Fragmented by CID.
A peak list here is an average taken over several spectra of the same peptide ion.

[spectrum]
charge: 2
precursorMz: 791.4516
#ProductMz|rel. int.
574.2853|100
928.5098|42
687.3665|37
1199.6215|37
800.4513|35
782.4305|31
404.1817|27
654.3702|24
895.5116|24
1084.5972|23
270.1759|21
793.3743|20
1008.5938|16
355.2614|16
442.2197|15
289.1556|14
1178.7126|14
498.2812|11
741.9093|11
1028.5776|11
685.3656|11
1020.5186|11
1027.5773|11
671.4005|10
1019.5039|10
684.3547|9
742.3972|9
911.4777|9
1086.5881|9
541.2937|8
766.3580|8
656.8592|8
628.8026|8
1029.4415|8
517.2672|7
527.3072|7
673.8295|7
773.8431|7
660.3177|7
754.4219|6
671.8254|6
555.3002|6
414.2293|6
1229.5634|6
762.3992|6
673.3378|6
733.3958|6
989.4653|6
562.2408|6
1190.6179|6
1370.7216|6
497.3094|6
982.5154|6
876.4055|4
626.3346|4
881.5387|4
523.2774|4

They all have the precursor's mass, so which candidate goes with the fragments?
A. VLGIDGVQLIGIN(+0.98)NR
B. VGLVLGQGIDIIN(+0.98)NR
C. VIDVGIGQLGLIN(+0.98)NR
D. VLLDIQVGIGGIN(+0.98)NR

Selected: A, VLGIDGVQLIGIN(+0.98)NR.

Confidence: 90%
Also possible: VLGIDGVQLIGINN(+0.98)R: 10%
Fragment annotation for the leading candidate:
- y2+, 289.1556
- y3+, 404.1817
- y4+, 517.2672
- y5+, 574.2853
- y6+, 687.3665
- y7+, 800.4513
- y8+, 928.5098
- y9+, 1027.5773
- y10+, 1084.5972
- y11+, 1199.6215
- y12++, 656.8592
- y13++, 685.3656
- y14++, 741.9093
- b3+, 270.1759
- b5+, 498.2812
- b6+, 555.3002
- b7+, 654.3702
- b8+, 782.4305
- b9+, 895.5116
- b10+, 1008.5938
- b12+, 1178.7126
- y8-NH3+, 911.4777
- y14-NH3++, 733.3958
- a6+, 527.3072
- y9+ iso1, 1028.5776